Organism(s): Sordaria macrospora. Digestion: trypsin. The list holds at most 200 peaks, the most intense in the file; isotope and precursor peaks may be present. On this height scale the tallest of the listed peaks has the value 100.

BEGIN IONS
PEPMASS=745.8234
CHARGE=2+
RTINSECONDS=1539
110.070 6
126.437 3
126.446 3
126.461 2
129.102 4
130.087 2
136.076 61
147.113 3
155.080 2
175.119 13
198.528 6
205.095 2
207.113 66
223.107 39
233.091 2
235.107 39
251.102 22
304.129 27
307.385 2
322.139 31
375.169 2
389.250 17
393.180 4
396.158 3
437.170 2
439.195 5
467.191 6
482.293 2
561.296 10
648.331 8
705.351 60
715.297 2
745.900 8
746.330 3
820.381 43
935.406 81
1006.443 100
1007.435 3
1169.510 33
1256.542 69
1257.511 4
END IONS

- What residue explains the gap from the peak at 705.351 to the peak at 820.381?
  Delta = 115.030; match: aspartate (D) (residue mass 115.027).

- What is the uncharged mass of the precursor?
  1489.632 Da, obtained as 2 × (m/z − 1.00728).

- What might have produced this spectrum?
  AYSYADDGSGDTIR
Estimated probability: 99%

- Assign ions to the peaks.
  Y immonium (136.076); y1 (175.119); a2 (207.113); internal-YS-CO (223.107); internal-YS-H2O (233.091); b2 (235.107); internal-YS (251.102); b3-H2O (304.129); b3 (322.139); y3 (389.250); internal-SYAD (437.170); b4-H2O (467.191); y5 (561.296); y6 (648.331); y7 (705.351); y8 (820.381); y9 (935.406); y10 (1006.443); y11 (1169.510); y12 (1256.542)

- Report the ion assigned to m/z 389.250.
  At m/z 389.250: y3, corresponding to the last 3 residues (TIR), charge 1+.

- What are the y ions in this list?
  y1, y3, y5, y6, y7, y8, y9, y10, y11 and y12.

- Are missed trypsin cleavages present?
  It has none.

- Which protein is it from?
  Uncharacterized protein (SMACR_01089, A0A8S8ZFK4), residues 147 to 160.